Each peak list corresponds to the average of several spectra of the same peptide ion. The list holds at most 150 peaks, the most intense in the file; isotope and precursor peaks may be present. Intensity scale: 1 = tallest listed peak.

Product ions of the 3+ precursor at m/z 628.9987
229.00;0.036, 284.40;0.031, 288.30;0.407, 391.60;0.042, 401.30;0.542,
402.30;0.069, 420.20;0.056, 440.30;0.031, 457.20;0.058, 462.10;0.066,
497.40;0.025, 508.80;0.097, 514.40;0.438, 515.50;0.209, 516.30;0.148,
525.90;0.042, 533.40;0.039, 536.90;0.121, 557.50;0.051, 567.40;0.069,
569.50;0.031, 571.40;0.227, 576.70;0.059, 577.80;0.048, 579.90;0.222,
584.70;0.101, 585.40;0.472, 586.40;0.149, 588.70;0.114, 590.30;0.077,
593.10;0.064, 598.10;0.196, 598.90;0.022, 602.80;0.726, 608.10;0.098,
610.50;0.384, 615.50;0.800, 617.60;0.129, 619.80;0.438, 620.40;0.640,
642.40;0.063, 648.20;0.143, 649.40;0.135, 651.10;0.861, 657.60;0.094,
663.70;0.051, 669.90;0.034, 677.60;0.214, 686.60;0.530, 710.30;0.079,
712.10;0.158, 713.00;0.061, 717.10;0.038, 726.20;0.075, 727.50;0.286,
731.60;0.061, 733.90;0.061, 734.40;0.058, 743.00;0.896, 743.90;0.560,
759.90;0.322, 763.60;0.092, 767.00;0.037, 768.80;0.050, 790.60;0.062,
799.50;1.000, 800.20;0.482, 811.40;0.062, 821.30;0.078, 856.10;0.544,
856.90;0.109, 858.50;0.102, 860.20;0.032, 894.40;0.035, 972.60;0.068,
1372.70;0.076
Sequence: YPNASDPLNGEAAALLLR
Confidence: high
Modified residues: none; Intensity explained: 57%; From protein: Ubiquitin-conjugating enzyme E2 8 (ubc8, Q9P7R4); Species: Schizosaccharomyces pombe; Stretches of unproven order: Y1-D6, P7-L8, G10-E11
Annotated peaks:
  288.30 y2
  401.30 y3
  402.30 y3 isotope
  457.20 y9^2
  497.40 y4-17
  514.40 y4
  567.40 y5-18
  579.90 b11^2
  585.40 y5
  586.40 y5 isotope
  610.50 y12-18^2
  615.50 b12^2
  619.80 y12^2
  648.20 b6
  651.10 b13^2
  686.60 b14^2
  727.50 y7
  733.90 b15-18^2
  743.00 b15^2
  790.60 b16-18^2
  799.50 b16^2
  856.10 b17^2
  858.50 b8
  972.60 b9

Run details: Organism: Schizosaccharomyces pombe. Precursors were fragmented using CID. Expect fragment mass errors of up to 0.5 m/z.